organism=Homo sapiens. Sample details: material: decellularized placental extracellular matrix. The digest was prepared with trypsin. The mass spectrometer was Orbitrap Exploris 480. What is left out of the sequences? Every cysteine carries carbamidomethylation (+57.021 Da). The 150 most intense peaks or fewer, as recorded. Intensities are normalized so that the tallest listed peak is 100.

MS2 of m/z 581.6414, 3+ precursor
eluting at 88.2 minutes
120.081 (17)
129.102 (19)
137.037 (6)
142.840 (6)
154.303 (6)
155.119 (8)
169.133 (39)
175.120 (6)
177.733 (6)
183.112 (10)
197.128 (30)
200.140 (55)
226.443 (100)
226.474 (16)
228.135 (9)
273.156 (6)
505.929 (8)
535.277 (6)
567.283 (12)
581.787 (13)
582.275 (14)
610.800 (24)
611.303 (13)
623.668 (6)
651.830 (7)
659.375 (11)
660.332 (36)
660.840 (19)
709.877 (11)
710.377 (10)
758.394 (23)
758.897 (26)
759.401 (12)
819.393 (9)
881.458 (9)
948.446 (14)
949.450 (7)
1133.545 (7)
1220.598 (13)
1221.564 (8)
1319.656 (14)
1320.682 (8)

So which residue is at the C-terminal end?
Arginine (R).

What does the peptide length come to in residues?
The peptide is 15 residues long.

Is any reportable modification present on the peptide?
No, none.

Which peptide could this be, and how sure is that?
NIPVVSGKECEEIIR
Conf.: 99%
Could also be: n/a

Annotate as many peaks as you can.
175.12 [y1], 659.38 [y5], 819.39 [y6], 948.45 [y7], 1133.55 [y9], 567.28 [y9^2], 1220.60 [y10], 610.80 [y10^2], 1319.66 [y11], 660.33 [y11^2], 709.88 [y12^2], 758.39 [y13^2], 505.93 [y13^3], 228.14 [b2], 651.83 [y11-17^2], 200.14 [a2], 169.13 [internal PV-28], 197.13 [internal PV], 273.16 [internal SGK], 611.30 [y10^2 isotope], 710.38 [y12^2 isotope], 758.90 [y13^2 isotope], 759.40 [y13^2 2nd isotope], 949.45 [y7 isotope]